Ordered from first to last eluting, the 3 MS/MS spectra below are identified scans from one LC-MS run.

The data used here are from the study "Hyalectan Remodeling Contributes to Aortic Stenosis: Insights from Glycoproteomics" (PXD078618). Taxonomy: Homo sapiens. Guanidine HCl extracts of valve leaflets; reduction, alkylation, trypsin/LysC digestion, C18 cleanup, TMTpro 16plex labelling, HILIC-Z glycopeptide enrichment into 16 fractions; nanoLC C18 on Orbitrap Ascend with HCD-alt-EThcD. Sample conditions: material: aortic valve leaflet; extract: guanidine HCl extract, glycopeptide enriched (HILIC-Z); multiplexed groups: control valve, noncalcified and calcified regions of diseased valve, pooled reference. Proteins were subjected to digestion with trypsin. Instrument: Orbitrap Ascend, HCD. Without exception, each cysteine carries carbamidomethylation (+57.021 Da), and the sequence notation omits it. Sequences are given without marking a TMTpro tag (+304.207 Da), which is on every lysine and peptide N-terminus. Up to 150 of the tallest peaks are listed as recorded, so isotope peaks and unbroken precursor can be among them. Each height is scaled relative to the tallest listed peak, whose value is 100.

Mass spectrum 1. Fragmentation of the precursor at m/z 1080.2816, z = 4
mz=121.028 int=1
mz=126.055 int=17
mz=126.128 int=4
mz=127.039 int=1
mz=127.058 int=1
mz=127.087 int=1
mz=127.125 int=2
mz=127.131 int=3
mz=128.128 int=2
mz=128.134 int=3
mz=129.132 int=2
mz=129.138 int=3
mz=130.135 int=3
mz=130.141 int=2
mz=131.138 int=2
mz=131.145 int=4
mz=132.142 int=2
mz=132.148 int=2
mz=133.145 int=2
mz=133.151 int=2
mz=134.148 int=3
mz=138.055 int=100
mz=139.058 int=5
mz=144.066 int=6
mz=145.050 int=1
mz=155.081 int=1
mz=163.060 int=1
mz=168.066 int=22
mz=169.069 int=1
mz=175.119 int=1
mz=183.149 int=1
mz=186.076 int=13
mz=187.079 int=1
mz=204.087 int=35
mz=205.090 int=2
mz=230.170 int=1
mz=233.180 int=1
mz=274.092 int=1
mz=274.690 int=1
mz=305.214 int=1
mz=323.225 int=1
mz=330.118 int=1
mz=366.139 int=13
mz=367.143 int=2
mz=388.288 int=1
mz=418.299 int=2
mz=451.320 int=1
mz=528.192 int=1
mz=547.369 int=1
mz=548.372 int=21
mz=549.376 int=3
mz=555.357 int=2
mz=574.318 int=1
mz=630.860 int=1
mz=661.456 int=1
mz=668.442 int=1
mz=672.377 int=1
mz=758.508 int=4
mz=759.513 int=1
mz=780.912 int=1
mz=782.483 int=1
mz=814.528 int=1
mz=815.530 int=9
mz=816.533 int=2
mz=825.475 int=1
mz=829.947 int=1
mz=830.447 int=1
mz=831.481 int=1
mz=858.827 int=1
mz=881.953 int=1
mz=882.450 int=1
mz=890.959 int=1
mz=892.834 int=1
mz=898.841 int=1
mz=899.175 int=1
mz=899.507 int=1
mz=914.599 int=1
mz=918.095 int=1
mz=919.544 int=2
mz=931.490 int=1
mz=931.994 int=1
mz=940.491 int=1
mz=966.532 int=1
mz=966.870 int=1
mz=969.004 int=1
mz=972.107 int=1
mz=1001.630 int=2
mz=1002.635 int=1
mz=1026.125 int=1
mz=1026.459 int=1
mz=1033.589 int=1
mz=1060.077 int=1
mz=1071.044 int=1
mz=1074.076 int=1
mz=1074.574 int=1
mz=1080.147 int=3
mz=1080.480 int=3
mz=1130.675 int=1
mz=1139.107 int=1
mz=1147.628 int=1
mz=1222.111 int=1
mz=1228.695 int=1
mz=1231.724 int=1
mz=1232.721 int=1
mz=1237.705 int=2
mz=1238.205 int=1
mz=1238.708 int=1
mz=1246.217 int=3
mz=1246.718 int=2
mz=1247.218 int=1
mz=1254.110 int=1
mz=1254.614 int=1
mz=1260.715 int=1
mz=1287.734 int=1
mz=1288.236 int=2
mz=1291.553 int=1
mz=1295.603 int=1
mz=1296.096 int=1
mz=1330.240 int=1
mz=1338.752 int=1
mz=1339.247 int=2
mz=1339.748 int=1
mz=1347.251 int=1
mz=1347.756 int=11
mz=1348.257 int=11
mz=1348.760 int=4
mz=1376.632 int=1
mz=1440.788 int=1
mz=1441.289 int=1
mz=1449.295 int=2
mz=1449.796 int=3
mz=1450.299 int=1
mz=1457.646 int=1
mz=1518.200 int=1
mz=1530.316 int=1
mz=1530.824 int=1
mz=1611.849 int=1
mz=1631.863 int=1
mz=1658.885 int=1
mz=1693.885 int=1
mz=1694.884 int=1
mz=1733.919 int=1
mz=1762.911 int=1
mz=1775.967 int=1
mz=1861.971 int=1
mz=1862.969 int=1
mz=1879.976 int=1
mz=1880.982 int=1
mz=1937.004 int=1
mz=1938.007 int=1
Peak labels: [(451.32, "y1"), (548.37, "y2"), (758.51, "y4"), (815.53, "y5"), (914.60, "y6"), (1001.63, "y7"), (1231.72, "y9"), (418.30, "b1"), (555.36, "b2"), (668.44, "b3"), (782.48, "b4"), (919.54, "b5"), (138.06, "ox HexNAc fragment"), (144.07, "ox HexNAc fragment"), (168.07, "ox HexNAc-2H2O"), (186.08, "ox HexNAc-H2O"), (204.09, "ox HexNAc"), (366.14, "ox HexHexNAc"), (898.84, "Y1³⁺"), (1246.22, "Y0²⁺"), (1347.76, "Y1²⁺"), (1449.30, "Y2²⁺"), (127.09, "int GP-CO"), (155.08, "int GP"), (305.21, "intact tag"), (126.13, "reporter ion"), (127.13, "reporter ion"), (127.13, "reporter ion"), (128.13, "reporter ion"), (128.13, "reporter ion"), (129.13, "reporter ion"), (129.14, "reporter ion"), (130.14, "reporter ion"), (130.14, "reporter ion"), (131.14, "reporter ion"), (131.15, "reporter ion"), (132.14, "reporter ion"), (132.15, "reporter ion"), (133.15, "reporter ion"), (133.15, "reporter ion"), (134.15, "reporter ion"), (139.06, "ox HexNAc fragment M+1"), (169.07, "ox HexNAc-2H2O M+1"), (187.08, "ox HexNAc-H2O M+1"), (205.09, "ox HexNAc M+1"), (367.14, "ox HexHexNAc M+1"), (549.38, "y2 M+1"), (759.51, "y4 M+1"), (816.53, "y5 M+1"), (899.18, "Y1³⁺ M+1"), (899.51, "Y1³⁺ M+2"), (1002.64, "y7 M+1"), (1232.72, "y9 M+1"), (1246.72, "Y0²⁺ M+1"), (1247.22, "Y0²⁺ M+2"), (1348.26, "Y1²⁺ M+1"), (1348.76, "Y1²⁺ M+2"), (1449.80, "Y2²⁺ M+1"), (1450.30, "Y2²⁺ M+2")]
Possible peptides: {"LHINHNN[+1825.6610]LTESVGPLPK isolated at M+1": 0.90}
Monoisotopic mass: 4316.0814 Da; Bond coverage: 12 of 16; Observed mass: 4317.097 Da (M+1 peak)

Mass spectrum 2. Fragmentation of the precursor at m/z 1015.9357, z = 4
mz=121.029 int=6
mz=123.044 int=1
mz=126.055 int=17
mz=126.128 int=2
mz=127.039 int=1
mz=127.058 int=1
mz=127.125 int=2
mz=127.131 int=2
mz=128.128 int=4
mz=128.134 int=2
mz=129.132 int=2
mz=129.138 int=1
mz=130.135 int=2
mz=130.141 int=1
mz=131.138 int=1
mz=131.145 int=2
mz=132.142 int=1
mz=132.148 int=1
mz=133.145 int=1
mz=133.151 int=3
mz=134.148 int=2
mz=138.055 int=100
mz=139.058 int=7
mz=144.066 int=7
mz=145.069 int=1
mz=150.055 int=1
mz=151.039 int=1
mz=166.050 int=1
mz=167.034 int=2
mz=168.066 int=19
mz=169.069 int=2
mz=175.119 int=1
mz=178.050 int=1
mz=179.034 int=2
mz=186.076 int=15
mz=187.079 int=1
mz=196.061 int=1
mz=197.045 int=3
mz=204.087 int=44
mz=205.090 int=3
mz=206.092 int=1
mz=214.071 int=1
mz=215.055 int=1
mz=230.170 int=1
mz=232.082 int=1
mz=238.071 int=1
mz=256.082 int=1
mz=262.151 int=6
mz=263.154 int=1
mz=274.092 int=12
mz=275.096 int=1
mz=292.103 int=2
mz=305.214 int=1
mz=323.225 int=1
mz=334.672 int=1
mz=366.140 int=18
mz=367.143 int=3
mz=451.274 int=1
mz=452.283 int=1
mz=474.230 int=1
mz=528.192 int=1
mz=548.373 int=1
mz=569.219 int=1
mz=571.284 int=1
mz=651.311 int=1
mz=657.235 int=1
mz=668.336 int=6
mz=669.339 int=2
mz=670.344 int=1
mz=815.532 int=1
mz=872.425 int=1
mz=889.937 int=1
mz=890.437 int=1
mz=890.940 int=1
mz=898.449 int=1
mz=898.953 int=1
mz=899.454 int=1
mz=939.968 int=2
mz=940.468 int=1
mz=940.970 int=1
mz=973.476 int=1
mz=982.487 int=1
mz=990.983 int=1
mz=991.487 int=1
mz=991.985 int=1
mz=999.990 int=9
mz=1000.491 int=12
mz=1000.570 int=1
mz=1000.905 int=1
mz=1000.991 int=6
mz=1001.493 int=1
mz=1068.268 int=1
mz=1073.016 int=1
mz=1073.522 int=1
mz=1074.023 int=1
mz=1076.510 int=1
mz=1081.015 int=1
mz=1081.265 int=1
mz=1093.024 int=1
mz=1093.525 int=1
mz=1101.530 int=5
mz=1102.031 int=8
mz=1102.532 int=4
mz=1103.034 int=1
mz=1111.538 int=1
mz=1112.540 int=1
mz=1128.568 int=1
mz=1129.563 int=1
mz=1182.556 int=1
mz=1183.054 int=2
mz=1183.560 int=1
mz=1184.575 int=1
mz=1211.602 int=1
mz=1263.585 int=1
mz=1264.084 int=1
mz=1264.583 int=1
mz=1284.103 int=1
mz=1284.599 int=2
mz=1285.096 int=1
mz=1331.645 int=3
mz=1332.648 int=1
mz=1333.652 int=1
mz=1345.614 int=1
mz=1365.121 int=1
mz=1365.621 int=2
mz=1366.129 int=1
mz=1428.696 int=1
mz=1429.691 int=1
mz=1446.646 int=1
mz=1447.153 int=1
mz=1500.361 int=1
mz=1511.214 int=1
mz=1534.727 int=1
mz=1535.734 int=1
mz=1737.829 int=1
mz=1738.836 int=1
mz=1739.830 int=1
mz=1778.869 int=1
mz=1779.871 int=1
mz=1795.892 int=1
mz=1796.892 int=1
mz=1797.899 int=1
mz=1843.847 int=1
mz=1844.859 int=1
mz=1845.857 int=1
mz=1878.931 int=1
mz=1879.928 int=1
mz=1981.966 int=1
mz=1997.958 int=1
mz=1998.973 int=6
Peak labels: [(262.15, "y2"), (668.34, "y6"), (1101.53, "y10"), (138.06, "ox HexNAc fragment"), (144.07, "ox HexNAc fragment"), (168.07, "ox HexNAc-2H2O"), (186.08, "ox HexNAc-H2O"), (204.09, "ox HexNAc"), (366.14, "ox HexHexNAc"), (898.45, "Y0²⁺"), (999.99, "Y1²⁺"), (1182.56, "Y3²⁺"), (1795.89, "Y0"), (1998.97, "Y1"), (305.21, "intact tag"), (126.13, "reporter ion"), (127.13, "reporter ion"), (127.13, "reporter ion"), (128.13, "reporter ion"), (128.13, "reporter ion"), (129.13, "reporter ion"), (129.14, "reporter ion"), (130.14, "reporter ion"), (130.14, "reporter ion"), (131.14, "reporter ion"), (131.15, "reporter ion"), (132.14, "reporter ion"), (132.15, "reporter ion"), (133.15, "reporter ion"), (133.15, "reporter ion"), (134.15, "reporter ion"), (139.06, "ox HexNAc fragment M+1"), (145.07, "ox HexNAc fragment M+1"), (169.07, "ox HexNAc-2H2O M+1"), (187.08, "ox HexNAc-H2O M+1"), (205.09, "ox HexNAc M+1"), (206.09, "ox HexNAc M+2"), (263.15, "y2 M+1"), (367.14, "ox HexHexNAc M+1"), (669.34, "y6 M+1"), (670.34, "y6 M+2"), (898.95, "Y0²⁺ M+1"), (899.45, "Y0²⁺ M+2"), (1000.49, "Y1²⁺ M+1"), (1000.99, "Y1²⁺ M+2"), (1001.49, "Y1²⁺ M+3"), (1102.53, "y10 M+1"), (1183.05, "Y3²⁺ M+1"), (1183.56, "Y3²⁺ M+2"), (1796.89, "Y0 M+1"), (1797.90, "Y0 M+2")]
Possible peptides: {"FENQTGFPPPDSR with an N-glycan of about 2264 Da, composition not settled, taking the precursor as the M+1 isotope peak": 0.90}
Observed mass: 4059.714 Da

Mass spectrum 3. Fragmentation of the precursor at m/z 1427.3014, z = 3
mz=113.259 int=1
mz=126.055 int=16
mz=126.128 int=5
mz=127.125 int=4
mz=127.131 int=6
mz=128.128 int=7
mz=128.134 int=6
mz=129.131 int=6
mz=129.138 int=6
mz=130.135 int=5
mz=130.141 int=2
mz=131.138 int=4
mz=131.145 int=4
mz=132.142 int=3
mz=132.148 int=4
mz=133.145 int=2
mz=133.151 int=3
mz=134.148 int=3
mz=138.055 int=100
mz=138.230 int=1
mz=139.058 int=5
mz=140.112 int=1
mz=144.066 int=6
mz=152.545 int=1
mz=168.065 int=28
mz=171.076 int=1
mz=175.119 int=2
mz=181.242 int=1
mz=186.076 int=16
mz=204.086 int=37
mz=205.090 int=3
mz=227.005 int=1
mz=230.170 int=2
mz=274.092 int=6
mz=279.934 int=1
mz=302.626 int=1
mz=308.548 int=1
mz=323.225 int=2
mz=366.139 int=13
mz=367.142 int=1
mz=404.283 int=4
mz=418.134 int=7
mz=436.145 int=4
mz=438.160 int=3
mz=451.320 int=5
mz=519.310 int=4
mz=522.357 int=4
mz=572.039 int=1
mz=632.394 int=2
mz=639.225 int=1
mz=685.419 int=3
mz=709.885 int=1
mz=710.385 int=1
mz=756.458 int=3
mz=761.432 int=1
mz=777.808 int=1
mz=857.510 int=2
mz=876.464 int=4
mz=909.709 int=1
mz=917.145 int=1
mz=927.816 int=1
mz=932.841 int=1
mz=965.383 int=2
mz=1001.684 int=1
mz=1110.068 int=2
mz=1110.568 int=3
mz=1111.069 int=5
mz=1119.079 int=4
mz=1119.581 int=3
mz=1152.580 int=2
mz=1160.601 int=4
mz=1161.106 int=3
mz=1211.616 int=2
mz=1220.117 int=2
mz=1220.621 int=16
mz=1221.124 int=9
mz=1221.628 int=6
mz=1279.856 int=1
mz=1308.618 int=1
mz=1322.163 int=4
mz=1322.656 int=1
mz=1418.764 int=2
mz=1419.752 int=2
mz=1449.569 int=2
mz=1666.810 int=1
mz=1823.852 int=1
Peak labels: [(451.32, "y1"), (522.36, "y2"), (685.42, "y3"), (756.46, "y4"), (857.51, "y5"), (404.28, "b1"), (519.31, "b2"), (632.39, "b3"), (761.43, "b4"), (876.46, "b5"), (1152.58, "b7"), (138.06, "ox HexNAc fragment"), (144.07, "ox HexNAc fragment"), (168.07, "ox HexNAc-2H2O"), (186.08, "ox HexNAc-H2O"), (204.09, "ox HexNAc"), (274.09, "ox NeuAc-H2O"), (366.14, "ox HexHexNAc"), (1119.08, "Y0²⁺"), (1220.62, "Y1²⁺"), (1322.16, "Y2²⁺"), (126.13, "reporter ion"), (127.13, "reporter ion"), (127.13, "reporter ion"), (128.13, "reporter ion"), (128.13, "reporter ion"), (129.13, "reporter ion"), (129.14, "reporter ion"), (130.14, "reporter ion"), (130.14, "reporter ion"), (131.14, "reporter ion"), (131.15, "reporter ion"), (132.14, "reporter ion"), (132.15, "reporter ion"), (133.15, "reporter ion"), (133.15, "reporter ion"), (134.15, "reporter ion"), (139.06, "ox HexNAc fragment M+1"), (205.09, "ox HexNAc M+1"), (367.14, "ox HexHexNAc M+1"), (1119.58, "Y0²⁺ M+1"), (1221.12, "Y1²⁺ M+1"), (1221.63, "Y1²⁺ M+2"), (1322.66, "Y2²⁺ M+1")]
Possible peptides: {"VDLEDFENNTAYAK with an N-glycan of about 2043 Da, composition not settled": 0.90}
Observed mass: 4278.882 Da